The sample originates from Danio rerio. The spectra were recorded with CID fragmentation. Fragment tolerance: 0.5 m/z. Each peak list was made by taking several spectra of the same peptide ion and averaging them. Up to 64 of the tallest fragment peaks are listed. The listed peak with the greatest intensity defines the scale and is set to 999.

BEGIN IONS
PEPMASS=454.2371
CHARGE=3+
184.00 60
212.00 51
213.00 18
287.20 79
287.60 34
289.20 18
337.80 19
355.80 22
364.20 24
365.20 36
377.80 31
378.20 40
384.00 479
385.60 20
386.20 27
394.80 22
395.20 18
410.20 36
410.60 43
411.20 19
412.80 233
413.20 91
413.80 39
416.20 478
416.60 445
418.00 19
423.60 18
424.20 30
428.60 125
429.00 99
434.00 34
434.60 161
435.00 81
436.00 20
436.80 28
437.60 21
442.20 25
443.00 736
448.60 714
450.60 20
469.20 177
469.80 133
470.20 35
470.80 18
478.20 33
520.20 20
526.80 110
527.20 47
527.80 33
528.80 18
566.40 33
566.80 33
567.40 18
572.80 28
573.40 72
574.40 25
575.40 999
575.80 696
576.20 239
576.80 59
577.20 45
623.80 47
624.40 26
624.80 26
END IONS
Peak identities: 384.00 -> y11^3+ or y7^2+ | 412.80 -> y8^2+ | 416.20 -> y12^3+ | 424.20 -> b4 | 434.60 -> b9-18^2+ or b9-17^2+ | 443.00 -> b9^2+ | 448.60 -> precursor-18^3+ | 469.20 -> y9^2+ | 526.80 -> y10^2+ | 573.40 -> y5 | 574.40 -> y5 isotope | 575.40 -> y11^2+
Top candidate: NPPDIGGHPSTIR (confident, 99%)
PTMs: none
Matched intensity: 56%
Residues whose order the peaks leave open: G6-H8, S10-R13